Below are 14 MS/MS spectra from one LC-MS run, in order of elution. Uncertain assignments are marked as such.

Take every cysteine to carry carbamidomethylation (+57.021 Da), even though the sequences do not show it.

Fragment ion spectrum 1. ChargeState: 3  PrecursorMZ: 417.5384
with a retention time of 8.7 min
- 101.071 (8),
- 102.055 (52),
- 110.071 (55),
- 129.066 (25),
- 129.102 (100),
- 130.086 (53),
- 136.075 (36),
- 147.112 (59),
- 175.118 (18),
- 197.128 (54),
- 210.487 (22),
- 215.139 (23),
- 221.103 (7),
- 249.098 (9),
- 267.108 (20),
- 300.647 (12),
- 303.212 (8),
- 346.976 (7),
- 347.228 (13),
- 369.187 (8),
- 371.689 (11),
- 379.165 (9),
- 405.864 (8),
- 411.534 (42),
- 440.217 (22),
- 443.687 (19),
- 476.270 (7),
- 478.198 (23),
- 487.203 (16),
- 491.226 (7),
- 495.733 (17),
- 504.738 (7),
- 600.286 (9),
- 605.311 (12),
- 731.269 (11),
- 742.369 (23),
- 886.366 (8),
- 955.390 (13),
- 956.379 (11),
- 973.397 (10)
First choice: EIEHHEESIK
Estimated probability: 99%
Other contenders: none found
Monoisotopic mass: 1249.5939 Da
Precursor mass error: -0.4 ppm
Observed mass: 1249.593 Da
Residues the ladder does not order: E1-I2, S8-I9
Peaks accounted for:
m/z 102.055: a1
m/z 110.071: imm(H)
m/z 129.102: y1-H2O
m/z 130.086: y1-NH3
m/z 147.112: y1
m/z 215.139: a2
m/z 249.098: EH-H2O internal
m/z 267.108: EH internal
m/z 347.228: y3
m/z 371.689: y6++
m/z 379.165: b6-H2O++
m/z 411.534: p-H2O+++
m/z 440.217: y7++
m/z 443.687: b7-H2O++
m/z 476.270: y4
m/z 487.203: b8-H2O++
m/z 491.226: b4-H2O
m/z 495.733: y8-H2O++
m/z 504.738: y8++
m/z 605.311: y5
m/z 742.369: y6
m/z 886.366: b7-H2O
m/z 973.397: b8-H2O

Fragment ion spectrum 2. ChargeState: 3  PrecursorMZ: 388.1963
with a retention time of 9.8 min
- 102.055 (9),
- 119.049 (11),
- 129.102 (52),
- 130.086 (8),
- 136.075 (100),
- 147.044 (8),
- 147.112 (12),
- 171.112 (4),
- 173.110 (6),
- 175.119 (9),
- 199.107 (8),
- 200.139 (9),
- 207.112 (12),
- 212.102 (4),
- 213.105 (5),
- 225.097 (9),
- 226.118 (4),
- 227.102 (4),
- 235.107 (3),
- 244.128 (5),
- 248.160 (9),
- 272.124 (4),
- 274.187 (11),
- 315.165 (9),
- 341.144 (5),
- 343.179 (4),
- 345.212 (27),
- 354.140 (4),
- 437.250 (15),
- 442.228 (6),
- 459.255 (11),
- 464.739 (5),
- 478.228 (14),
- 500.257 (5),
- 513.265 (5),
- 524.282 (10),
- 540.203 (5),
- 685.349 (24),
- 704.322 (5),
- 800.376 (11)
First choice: YAKDPENPTK
Estimated probability: 99%
Other contenders: none found
Monoisotopic mass: 1161.5666 Da
Precursor mass error: +0.4 ppm
Observed mass: 1161.567 Da
Residues the ladder does not order: P5-E6
Peaks accounted for:
m/z 102.055: imm(E)
m/z 129.102: y1-H2O
m/z 130.086: y1-NH3
m/z 136.075: imm(Y)
m/z 147.112: y1
m/z 171.112: PT-CO internal
m/z 173.110: y3++
m/z 199.107: PT internal
m/z 200.139: AK internal
m/z 207.112: a2
m/z 212.102: NP internal
m/z 227.102: PE internal
m/z 235.107: b2
m/z 244.128: KD internal
m/z 248.160: y2
m/z 315.165: AKD internal
m/z 341.144: PEN internal
m/z 343.179: y6++
m/z 345.212: y3
m/z 442.228: y4-NH3
m/z 459.255: y4
m/z 464.739: y8++
m/z 478.228: b4
m/z 500.257: y9++
m/z 685.349: y6
m/z 704.322: b6
m/z 800.376: y7

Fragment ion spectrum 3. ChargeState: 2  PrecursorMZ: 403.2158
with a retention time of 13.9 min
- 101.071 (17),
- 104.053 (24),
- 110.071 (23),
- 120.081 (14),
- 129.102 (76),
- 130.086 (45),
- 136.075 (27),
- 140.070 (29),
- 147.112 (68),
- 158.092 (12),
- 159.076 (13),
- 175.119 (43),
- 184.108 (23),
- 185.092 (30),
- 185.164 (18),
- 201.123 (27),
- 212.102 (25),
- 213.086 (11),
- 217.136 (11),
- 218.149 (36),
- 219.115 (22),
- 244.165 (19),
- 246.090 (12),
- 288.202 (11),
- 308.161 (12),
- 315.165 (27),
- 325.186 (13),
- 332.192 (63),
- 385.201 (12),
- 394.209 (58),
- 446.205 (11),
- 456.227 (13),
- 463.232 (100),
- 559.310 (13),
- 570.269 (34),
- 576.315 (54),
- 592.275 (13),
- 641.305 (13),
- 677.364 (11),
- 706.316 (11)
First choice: QTLMNAK
Estimated probability: 99%
Other contenders: none found
Monoisotopic mass: 804.4164 Da
Precursor mass error: +0.8 ppm
Observed mass: 804.417 Da
Residues the ladder does not order: none
Peaks accounted for:
m/z 101.071: a1
m/z 104.053: imm(M)
m/z 129.102: y1-H2O
m/z 130.086: y1-NH3
m/z 147.112: y1
m/z 201.123: y2-NH3
m/z 212.102: b2-H2O
m/z 213.086: b2-NH3
m/z 218.149: y2
m/z 246.090: MN internal
m/z 315.165: y3-NH3
m/z 325.186: b3-H2O
m/z 332.192: y3
m/z 394.209: p-H2O++
m/z 446.205: y4-NH3
m/z 456.227: b4-H2O
m/z 463.232: y4
m/z 570.269: b5-H2O
m/z 576.315: y5
m/z 641.305: b6-H2O
m/z 677.364: y6

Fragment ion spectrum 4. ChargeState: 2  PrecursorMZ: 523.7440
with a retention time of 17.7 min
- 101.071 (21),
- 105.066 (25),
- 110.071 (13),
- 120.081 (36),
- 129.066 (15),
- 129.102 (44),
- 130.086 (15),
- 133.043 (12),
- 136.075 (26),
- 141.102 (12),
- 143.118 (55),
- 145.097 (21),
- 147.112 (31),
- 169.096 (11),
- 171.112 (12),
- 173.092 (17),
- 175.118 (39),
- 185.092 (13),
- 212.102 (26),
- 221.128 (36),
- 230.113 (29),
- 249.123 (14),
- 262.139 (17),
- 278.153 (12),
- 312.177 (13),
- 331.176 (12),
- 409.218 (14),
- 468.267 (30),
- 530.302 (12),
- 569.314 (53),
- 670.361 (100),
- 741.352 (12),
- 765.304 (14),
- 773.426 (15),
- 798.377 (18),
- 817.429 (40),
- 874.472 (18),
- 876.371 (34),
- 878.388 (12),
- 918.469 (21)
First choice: AVGSGSDYYK
Estimated probability: 60%
Other contenders: none found
Observed mass: 1045.473 Da
Peaks accounted for:
m/z 129.102: y1-H2O
m/z 130.086: y1-NH3
m/z 136.075: imm(Y)
m/z 143.118: a2
m/z 147.112: y1
m/z 171.112: b2
m/z 876.371: y8

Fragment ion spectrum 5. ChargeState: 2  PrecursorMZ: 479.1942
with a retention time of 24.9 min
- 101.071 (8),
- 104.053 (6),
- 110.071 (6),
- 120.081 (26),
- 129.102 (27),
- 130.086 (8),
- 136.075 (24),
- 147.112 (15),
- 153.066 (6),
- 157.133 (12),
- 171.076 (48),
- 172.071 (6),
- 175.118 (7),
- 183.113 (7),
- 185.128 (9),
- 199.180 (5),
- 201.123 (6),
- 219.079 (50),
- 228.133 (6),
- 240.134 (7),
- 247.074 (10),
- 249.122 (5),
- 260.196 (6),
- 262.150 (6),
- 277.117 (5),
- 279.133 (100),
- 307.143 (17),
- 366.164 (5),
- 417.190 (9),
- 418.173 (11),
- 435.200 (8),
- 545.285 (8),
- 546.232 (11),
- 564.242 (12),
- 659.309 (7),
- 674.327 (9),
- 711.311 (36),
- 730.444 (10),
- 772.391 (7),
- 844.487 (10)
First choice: DMFEQCK
Estimated probability: 99%
Other contenders: none found
Monoisotopic mass: 956.3732 Da
Precursor mass error: +0.7 ppm
Observed mass: 956.374 Da
Residues the ladder does not order: D1-M2
Peaks accounted for:
m/z 101.071: imm(Q)
m/z 104.053: imm(M)
m/z 120.081: imm(F)
m/z 129.102: y1-H2O
m/z 130.086: y1-NH3
m/z 147.112: y1
m/z 219.079: a2
m/z 247.074: b2
m/z 307.143: y2
m/z 417.190: y3-H2O
m/z 418.173: y3-NH3
m/z 435.200: y3
m/z 546.232: y4-H2O
m/z 564.242: y4
m/z 711.311: y5

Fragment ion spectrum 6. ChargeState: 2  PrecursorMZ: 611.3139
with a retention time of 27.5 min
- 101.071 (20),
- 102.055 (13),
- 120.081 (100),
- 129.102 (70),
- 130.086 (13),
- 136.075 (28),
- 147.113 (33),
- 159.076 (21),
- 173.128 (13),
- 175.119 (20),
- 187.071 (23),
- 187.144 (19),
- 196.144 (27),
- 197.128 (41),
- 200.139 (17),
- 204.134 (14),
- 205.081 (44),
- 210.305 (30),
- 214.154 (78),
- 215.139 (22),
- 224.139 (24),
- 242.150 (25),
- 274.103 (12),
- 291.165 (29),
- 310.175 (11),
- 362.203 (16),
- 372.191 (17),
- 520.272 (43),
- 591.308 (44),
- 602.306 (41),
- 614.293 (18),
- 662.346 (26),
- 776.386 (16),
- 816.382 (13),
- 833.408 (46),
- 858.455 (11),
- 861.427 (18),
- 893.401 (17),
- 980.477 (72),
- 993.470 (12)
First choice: QLFGNAAGTASGK
Estimated probability: 99%
Other contenders: none found
Monoisotopic mass: 1220.6149 Da
Precursor mass error: -1.4 ppm
Observed mass: 1220.613 Da
Residues the ladder does not order: Q1-L2, G8-T9
Peaks accounted for:
m/z 101.071: a1
m/z 120.081: imm(F)
m/z 129.102: y1-H2O
m/z 130.086: y1-NH3
m/z 147.113: y1
m/z 159.076: GT internal
m/z 204.134: y2
m/z 214.154: a2
m/z 224.139: b2-H2O
m/z 242.150: b2
m/z 291.165: y3
m/z 362.203: y4
m/z 372.191: b3-NH3
m/z 520.272: y6
m/z 591.308: y7
m/z 602.306: p-H2O++
m/z 614.293: b6-NH3
m/z 662.346: y8
m/z 776.386: y9
m/z 816.382: y10-NH3
m/z 833.408: y10
m/z 980.477: y11

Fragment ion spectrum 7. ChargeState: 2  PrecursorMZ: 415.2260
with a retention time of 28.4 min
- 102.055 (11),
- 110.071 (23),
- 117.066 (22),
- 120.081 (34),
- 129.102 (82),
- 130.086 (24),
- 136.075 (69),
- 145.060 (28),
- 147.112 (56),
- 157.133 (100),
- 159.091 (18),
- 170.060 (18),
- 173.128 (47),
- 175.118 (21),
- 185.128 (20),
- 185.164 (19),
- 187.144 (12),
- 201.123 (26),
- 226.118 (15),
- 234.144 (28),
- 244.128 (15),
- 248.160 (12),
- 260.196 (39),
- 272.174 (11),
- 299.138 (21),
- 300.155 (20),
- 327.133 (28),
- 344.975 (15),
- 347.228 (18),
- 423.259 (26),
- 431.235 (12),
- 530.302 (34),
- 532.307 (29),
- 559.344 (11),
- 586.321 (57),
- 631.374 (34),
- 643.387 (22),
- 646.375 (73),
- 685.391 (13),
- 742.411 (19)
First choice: SGVYYIK
Estimated probability: 99%
Other contenders: none found
Monoisotopic mass: 828.4382 Da
Precursor mass error: -0.9 ppm
Observed mass: 828.437 Da
Residues the ladder does not order: none
Peaks accounted for:
m/z 117.066: a2
m/z 129.102: y1-H2O
m/z 130.086: y1-NH3
m/z 136.075: imm(Y)
m/z 145.060: b2
m/z 147.112: y1
m/z 226.118: b3-H2O
m/z 244.128: b3
m/z 260.196: y2
m/z 423.259: y3
m/z 586.321: y4
m/z 685.391: y5
m/z 742.411: y6

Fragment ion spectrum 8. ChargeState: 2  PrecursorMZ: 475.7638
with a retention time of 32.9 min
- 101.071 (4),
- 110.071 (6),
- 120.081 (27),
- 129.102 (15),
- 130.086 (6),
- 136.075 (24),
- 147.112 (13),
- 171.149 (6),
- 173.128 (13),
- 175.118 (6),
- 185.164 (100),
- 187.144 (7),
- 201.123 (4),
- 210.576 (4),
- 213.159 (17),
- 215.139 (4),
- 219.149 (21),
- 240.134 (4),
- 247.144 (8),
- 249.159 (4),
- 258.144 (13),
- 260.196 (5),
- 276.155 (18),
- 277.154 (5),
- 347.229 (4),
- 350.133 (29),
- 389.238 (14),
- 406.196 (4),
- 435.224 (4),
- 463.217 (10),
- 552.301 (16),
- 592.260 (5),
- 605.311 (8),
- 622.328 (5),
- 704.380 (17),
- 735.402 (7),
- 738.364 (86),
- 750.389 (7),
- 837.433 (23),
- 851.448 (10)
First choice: LVGEYLEK
Estimated probability: 99%
Other contenders: none found
Monoisotopic mass: 949.5120 Da
Precursor mass error: +1.0 ppm
Observed mass: 949.513 Da
Residues the ladder does not order: G3-E4
Peaks accounted for:
m/z 129.102: y1-H2O
m/z 130.086: y1-NH3
m/z 136.075: imm(Y)
m/z 147.112: y1
m/z 185.164: a2
m/z 213.159: b2
m/z 249.159: YL-CO internal
m/z 258.144: y2-H2O
m/z 276.155: y2
m/z 277.154: YL internal
m/z 350.133: GEY internal
m/z 389.238: y3
m/z 406.196: EYL internal
m/z 463.217: GEYL internal
m/z 552.301: y4
m/z 738.364: y6
m/z 837.433: y7

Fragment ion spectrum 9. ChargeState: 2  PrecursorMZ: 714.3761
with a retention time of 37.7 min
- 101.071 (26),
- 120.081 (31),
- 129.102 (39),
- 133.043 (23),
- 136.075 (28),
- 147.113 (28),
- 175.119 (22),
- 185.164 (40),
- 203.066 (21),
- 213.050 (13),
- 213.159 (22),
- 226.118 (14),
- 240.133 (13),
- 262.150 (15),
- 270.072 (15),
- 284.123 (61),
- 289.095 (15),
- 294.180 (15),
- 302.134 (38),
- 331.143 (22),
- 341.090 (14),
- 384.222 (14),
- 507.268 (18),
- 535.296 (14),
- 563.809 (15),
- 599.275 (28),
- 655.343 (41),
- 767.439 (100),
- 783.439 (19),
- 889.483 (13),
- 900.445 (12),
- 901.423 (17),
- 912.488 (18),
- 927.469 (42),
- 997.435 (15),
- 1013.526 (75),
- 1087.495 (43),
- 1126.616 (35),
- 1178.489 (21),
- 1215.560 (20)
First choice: DSVITEKPTYFK
Estimated probability: 99%
Other contenders: none found
Monoisotopic mass: 1426.7344 Da
Precursor mass error: +2.3 ppm
Observed mass: 1426.738 Da
Residues the ladder does not order: D1-S2, P8-Y10
Peaks accounted for:
m/z 120.081: imm(F)
m/z 129.102: y1-H2O
m/z 136.075: imm(Y)
m/z 147.113: y1
m/z 185.164: VI-CO internal
m/z 203.066: b2
m/z 213.159: VI internal
m/z 284.123: b3-H2O
m/z 294.180: y2
m/z 302.134: b3
m/z 507.268: y8++
m/z 563.809: y9++
m/z 655.343: y5
m/z 783.439: y6
m/z 912.488: y7
m/z 1013.526: y8
m/z 1126.616: y9

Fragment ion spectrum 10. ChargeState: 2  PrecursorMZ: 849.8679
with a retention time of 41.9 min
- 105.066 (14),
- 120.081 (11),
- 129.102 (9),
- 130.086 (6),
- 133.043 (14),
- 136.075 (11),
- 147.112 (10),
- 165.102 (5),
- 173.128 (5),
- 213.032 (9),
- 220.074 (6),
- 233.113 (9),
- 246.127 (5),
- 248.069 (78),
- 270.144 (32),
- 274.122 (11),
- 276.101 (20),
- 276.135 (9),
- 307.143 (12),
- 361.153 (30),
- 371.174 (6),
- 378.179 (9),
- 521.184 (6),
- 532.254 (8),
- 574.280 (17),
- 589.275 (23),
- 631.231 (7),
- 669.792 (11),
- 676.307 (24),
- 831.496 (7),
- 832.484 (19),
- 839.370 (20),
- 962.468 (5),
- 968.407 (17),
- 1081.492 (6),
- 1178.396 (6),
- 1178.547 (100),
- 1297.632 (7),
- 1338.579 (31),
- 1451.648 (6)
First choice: SCICPLEYSGPQCK
Estimated probability: 99%
Other contenders: none found
Monoisotopic mass: 1697.7211 Da
Precursor mass error: +0.1 ppm
Observed mass: 1697.721 Da
Residues the ladder does not order: S1-C2, P11-Q12
Peaks accounted for:
m/z 129.102: y1-H2O
m/z 130.086: y1-NH3
m/z 133.043: imm(C(cam))
m/z 136.075: imm(Y)
m/z 147.112: y1
m/z 220.074: a2
m/z 246.127: CI-CO internal
m/z 248.069: b2
m/z 274.122: CI internal
m/z 307.143: y2
m/z 361.153: b3
m/z 371.174: ICP internal
m/z 521.184: b4
m/z 532.254: y4
m/z 589.275: y5
m/z 669.792: y11++
m/z 676.307: y6
m/z 839.370: y7
m/z 968.407: y8
m/z 1081.492: y9
m/z 1178.547: y10
m/z 1338.579: y11

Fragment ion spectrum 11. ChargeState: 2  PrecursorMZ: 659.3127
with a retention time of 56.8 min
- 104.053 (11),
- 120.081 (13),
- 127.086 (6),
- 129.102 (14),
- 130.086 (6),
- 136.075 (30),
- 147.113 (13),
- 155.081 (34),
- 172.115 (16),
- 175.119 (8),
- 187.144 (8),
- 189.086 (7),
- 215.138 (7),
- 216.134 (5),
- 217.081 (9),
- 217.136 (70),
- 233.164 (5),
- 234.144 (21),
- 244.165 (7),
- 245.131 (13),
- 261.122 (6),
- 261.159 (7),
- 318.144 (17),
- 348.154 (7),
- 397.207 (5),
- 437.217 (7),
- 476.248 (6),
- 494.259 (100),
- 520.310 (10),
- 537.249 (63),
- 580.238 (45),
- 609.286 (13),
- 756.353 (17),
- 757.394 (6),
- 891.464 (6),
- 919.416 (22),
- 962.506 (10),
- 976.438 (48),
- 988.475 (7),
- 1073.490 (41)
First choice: MLPGYFDPYSK
Estimated probability: 99%
Other contenders: none found
Monoisotopic mass: 1316.6111 Da
Precursor mass error: -0.2 ppm
Observed mass: 1316.611 Da
Residues the ladder does not order: M1-L2
Peaks accounted for:
m/z 104.053: imm(M)
m/z 120.081: imm(F)
m/z 127.086: PG-CO internal
m/z 129.102: y1-H2O
m/z 130.086: y1-NH3
m/z 136.075: imm(Y)
m/z 147.113: y1
m/z 155.081: PG internal
m/z 216.134: y2-H2O
m/z 217.136: a2
m/z 234.144: y2
m/z 245.131: b2
m/z 261.122: PY internal
m/z 318.144: PGY internal
m/z 348.154: PYS internal
m/z 397.207: y3
m/z 476.248: y4-H2O
m/z 494.259: y4
m/z 537.249: y9++
m/z 580.238: PGYFD internal
m/z 609.286: y5
m/z 756.353: y6
m/z 919.416: y7
m/z 976.438: y8
m/z 1073.490: y9

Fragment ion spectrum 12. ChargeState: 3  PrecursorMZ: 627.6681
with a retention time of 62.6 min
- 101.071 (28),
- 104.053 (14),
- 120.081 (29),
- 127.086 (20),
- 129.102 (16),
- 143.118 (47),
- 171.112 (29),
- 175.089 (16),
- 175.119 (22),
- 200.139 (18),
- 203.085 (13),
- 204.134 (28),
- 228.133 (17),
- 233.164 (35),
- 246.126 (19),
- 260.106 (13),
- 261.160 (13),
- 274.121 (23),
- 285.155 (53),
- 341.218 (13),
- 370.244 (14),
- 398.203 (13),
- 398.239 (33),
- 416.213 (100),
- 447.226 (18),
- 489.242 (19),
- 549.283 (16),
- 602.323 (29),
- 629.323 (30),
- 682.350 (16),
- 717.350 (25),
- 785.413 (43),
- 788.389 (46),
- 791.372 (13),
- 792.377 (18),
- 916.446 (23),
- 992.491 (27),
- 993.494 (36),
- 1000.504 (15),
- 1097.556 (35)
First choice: AVNLICLPSQGVNVPDGK
Estimated probability: 99%
Other contenders: none found
Monoisotopic mass: 1879.9826 Da
Precursor mass error: -0.1 ppm
Observed mass: 1879.982 Da
Residues the ladder does not order: A1-V2, I5-L7, S9-Q10, G11-V12, N13-V14, P15-D16, G17-K18
Peaks accounted for:
m/z 101.071: imm(Q)
m/z 129.102: y1-H2O
m/z 143.118: a2
m/z 171.112: b2
m/z 200.139: NL-CO internal
m/z 204.134: y2
m/z 228.133: NL internal
m/z 246.126: IC-CO internal
m/z 274.121: IC internal
m/z 285.155: b3
m/z 341.218: NLI internal
m/z 370.244: a4
m/z 398.203: y4-H2O
m/z 398.239: b4
m/z 416.213: y4
m/z 549.283: y11++
m/z 629.323: y6
m/z 785.413: y8
m/z 1000.504: y10
m/z 1097.556: y11
Looks chimeric with: AMMQMEQLQADLNAER, charge 3, m/z 626.96; its peaks: y1 175.119, b2 203.085, y4 489.242, y5 602.323, y6 717.350, y7 788.389, y8 916.446

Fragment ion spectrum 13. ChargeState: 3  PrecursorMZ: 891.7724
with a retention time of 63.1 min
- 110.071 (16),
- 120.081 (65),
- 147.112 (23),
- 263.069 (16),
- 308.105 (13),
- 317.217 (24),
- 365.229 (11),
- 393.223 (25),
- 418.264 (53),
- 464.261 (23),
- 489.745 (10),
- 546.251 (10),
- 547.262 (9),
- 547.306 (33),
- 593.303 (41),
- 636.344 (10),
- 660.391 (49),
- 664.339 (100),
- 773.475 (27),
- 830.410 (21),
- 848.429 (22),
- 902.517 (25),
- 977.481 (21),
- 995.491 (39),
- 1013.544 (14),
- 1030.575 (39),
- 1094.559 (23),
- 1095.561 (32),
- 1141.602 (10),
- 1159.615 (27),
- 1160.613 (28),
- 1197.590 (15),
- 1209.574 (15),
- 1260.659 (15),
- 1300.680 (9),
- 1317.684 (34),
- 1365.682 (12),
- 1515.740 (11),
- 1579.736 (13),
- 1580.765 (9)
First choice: AAIHAEAPSFVDM(+15.99)GTEQEILETGIK
Estimated probability: 99%
Other contenders: none found
Monoisotopic mass: 2672.3003 Da
Precursor mass error: -1.9 ppm
Observed mass: 2672.295 Da
Residues the ladder does not order: A1-H4, P8-S9, D12-M13, G23-I24
Peaks accounted for:
m/z 110.071: imm(H)
m/z 120.081: imm(F)
m/z 147.112: y1
m/z 263.069: DM(+15.99) internal
m/z 317.217: y3
m/z 365.229: a4
m/z 393.223: b4
m/z 418.264: y4
m/z 464.261: b5
m/z 546.251: PSFVD internal
m/z 547.306: y5
m/z 593.303: b6
m/z 636.344: a7
m/z 660.391: y6
m/z 664.339: b7
m/z 773.475: y7
m/z 830.410: b9-H2O
m/z 848.429: b9
m/z 902.517: y8
m/z 977.481: b10-H2O
m/z 995.491: b10
m/z 1013.544: y9-NH3
m/z 1030.575: y9
m/z 1094.559: b11
m/z 1095.561: b11 M+1
m/z 1141.602: y10-H2O
m/z 1159.615: y10
m/z 1160.613: y10 M+1
m/z 1260.659: y11
m/z 1317.684: y12
m/z 1515.740: y14-CH4SO
m/z 1579.736: y14

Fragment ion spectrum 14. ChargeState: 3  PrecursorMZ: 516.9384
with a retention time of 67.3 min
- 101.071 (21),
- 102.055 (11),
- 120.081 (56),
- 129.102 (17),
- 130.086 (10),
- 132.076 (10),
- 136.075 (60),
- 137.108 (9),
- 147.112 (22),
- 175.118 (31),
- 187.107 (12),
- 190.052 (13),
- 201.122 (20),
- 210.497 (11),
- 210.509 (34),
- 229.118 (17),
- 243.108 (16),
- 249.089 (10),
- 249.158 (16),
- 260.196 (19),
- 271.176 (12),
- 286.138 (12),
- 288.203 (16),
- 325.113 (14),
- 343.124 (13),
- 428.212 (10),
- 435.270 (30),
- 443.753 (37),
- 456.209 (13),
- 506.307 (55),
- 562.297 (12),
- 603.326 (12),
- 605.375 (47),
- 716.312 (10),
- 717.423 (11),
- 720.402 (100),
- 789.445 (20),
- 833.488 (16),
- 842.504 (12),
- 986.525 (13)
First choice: ESSGLNQIDVAFLR
Estimated probability: 99%
Other contenders: none found
Monoisotopic mass: 1547.7944 Da
Precursor mass error: -0.6 ppm
Observed mass: 1547.793 Da
Residues the ladder does not order: E1-Q7
Peaks accounted for:
m/z 101.071: imm(Q)
m/z 102.055: a1
m/z 120.081: imm(F)
m/z 175.118: y1
m/z 201.122: ID-CO internal
m/z 229.118: ID internal
m/z 243.108: NQ internal
m/z 271.176: y2-NH3
m/z 286.138: DVA internal
m/z 288.203: y2
m/z 343.124: b4-H2O
m/z 435.270: y3
m/z 456.209: b5-H2O
m/z 506.307: y4
m/z 605.375: y5
m/z 716.312: b7
m/z 720.402: y6
m/z 833.488: y7

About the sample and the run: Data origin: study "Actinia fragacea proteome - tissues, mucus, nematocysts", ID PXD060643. Sample from Actinia fragacea. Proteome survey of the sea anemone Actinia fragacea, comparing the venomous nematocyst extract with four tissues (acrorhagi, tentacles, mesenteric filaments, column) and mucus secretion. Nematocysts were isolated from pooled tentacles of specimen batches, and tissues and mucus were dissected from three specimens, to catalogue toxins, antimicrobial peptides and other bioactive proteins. Sample conditions: material: nematocysts; extract: SDT buffer protein extract, trypsin digest. Peptides were generated by digestion with trypsin. For these measurements the instrument was Q Exactive HF.